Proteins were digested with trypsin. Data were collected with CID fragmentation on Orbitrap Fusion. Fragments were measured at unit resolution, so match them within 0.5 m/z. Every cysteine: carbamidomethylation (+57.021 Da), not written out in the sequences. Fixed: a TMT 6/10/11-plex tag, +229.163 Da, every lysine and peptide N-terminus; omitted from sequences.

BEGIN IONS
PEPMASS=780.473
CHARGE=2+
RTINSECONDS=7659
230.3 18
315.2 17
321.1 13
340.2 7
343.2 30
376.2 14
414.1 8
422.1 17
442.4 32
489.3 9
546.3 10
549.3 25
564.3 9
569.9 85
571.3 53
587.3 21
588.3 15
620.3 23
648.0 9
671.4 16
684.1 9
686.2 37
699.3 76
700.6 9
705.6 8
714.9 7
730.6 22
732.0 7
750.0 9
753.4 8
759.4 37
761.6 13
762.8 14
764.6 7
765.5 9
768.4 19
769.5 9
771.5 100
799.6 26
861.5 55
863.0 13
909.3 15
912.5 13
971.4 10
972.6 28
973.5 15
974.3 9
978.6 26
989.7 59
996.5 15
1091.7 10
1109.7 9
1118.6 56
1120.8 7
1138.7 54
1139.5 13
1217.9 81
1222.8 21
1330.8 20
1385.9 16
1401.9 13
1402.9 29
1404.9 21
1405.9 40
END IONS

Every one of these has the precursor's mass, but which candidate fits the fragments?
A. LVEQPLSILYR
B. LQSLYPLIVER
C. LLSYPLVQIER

The peptide is LVEQPLSILYR (A).

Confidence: 99%
Labelled peaks: 564.3 -> y4, 764.6 -> y6, 861.5 -> y7, 989.7 -> y8, 1118.6 -> y9, 1217.9 -> y10, 343.2 -> b1, 442.4 -> b2, 571.3 -> b3, 699.3 -> b4, 996.5 -> b7, 1109.7 -> b8, 1222.8 -> b9, 1385.9 -> b10, 321.1 -> y2-NH3, 546.3 -> y4-H2O, 972.6 -> y8-NH3, 978.6 -> b7-H2O, 1091.7 -> b8-H2O, 315.2 -> a1, 414.1 -> a2, 671.4 -> a4, 771.5 -> prec-H2O 2+, 973.5 -> y8-NH3 iso1